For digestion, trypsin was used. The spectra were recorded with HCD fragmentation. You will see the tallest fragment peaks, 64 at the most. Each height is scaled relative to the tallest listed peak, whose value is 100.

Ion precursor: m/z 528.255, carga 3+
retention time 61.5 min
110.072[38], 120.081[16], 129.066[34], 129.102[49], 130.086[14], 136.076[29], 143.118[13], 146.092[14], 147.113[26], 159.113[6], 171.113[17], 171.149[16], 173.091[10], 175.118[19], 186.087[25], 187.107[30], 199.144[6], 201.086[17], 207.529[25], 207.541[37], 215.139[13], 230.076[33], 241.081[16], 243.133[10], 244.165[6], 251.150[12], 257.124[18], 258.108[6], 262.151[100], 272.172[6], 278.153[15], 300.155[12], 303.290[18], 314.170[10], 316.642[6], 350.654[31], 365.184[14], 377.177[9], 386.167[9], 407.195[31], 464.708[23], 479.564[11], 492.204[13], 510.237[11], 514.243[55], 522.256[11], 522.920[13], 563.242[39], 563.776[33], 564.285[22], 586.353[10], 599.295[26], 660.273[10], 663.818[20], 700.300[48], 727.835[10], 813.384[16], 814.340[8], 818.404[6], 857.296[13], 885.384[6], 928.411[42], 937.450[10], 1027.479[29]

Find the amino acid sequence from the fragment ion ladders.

With a charge of 3+, the precursor at m/z 528.255 amounts to 1581.743 Da as a neutral molecule.

From the C-terminus, the y series, with water plus one proton (19.018) as its origin:
y1 175.118: +156.100 = R
y2 262.151: +87.033 = S
y3 377.177: +115.026 = D
y4 492.204: +115.027 = D
y5 563.242: +71.038 = A
y6 700.300: +137.058 = H
y7 813.384: +113.084 = L/I
y8 928.411: +115.027 = D
y9 1027.479: +99.068 = V
From: last y ion; to: whole peptide (MH+); difference: 555.27 = unidentified residues

b ions in order from the N-terminus, measured from a proton (1.007):
b(n) 129.066: +128.059 = possibly Q, or A + G (order not shown)
b(n) 257.124: +128.058 = Q
b(n) 386.167: +129.043 = E

Between the cleavages of b 386.167 and y 1027.479, by the precursor mass: 170.11 = possibly A + V, or G + L/I (order not shown)

What the steps support is <gap 128.059>QE<gap 170.11>VDLHADDSR; they leave the rest open. I and L are not distinguished.

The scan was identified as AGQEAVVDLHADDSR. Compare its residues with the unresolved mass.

The gap of 128.059 is AG, calculated 128.059.
The gap of 170.11 is AV, calculated 170.106.
The peptide's calculated mass is 1581.738 Da.

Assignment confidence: secure
Fragment matches:
110.072: Imm-H
129.066: b2+
143.118: int AV-CO
171.113: int AV
171.149: int VV-CO
173.091: int EA-CO
175.118: y1+
186.087: int GQ
199.144: int VV
201.086: int EA
251.150: int LH
257.124: b3+
258.108: int QE
262.151: y2+
300.155: int EAV
314.170: int VVD
350.654: y6++
377.177: y3+
386.167: b4+
407.195: y7++
464.708: y8++
492.204: y4+
514.243: y9++
563.242: y5+
563.776: y10++
599.295: y11++
663.818: y12++
700.300: y6+
813.384: y7+
928.411: y8+
1027.479: y9+